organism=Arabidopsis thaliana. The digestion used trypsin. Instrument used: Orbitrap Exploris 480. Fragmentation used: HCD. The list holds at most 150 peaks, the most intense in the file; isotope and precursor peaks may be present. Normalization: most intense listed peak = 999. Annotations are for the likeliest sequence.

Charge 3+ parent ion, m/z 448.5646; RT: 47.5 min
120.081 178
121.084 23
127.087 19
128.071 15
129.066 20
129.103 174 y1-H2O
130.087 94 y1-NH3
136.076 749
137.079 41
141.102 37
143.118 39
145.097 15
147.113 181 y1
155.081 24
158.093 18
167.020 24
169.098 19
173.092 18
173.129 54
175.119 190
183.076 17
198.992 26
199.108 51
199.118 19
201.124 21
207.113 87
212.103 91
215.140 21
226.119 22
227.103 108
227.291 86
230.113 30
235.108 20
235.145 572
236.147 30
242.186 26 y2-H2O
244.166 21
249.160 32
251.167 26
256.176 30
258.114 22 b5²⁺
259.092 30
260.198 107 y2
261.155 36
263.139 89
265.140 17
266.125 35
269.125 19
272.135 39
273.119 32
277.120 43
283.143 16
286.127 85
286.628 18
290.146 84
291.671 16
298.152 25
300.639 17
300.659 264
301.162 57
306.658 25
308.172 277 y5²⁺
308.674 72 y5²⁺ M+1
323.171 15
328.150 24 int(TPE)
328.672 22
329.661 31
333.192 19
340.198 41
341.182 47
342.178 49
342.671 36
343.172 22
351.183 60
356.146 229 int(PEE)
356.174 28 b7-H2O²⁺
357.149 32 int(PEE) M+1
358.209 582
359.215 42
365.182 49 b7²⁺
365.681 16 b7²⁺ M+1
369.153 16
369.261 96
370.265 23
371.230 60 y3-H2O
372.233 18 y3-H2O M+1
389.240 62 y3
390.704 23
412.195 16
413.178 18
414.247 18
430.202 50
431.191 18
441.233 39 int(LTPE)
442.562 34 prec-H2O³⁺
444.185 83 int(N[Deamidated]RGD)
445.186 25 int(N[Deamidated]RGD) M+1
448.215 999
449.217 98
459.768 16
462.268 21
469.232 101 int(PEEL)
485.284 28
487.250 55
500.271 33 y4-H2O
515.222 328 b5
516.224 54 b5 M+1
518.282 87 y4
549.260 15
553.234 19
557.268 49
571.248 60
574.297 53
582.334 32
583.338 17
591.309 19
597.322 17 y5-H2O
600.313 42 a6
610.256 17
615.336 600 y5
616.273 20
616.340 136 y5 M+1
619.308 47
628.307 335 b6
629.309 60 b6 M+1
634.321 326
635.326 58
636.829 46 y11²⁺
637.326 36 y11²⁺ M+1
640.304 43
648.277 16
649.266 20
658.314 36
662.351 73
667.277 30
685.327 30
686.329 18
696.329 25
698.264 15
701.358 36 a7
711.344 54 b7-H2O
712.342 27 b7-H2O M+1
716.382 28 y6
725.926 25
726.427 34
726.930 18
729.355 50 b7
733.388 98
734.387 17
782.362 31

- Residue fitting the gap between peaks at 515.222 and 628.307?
  Subtraction gives 113.085, which matches the residue mass of leucine or isoleucine (L/I) (113.084).

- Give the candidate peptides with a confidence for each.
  {"AN[Deamidated]RGDLTPEELK": "95%"}

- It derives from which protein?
  Hsp70-Hsp90 organizing protein 1 (HOP1, Q9LNB6), residues 501 to 512; it is shared, with other genes numbering 4.

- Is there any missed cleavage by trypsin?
  The sequence shows 1: after R3.

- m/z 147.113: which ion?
  The signal at m/z 147.113 is annotated y1: the last residue (K), charge 1+.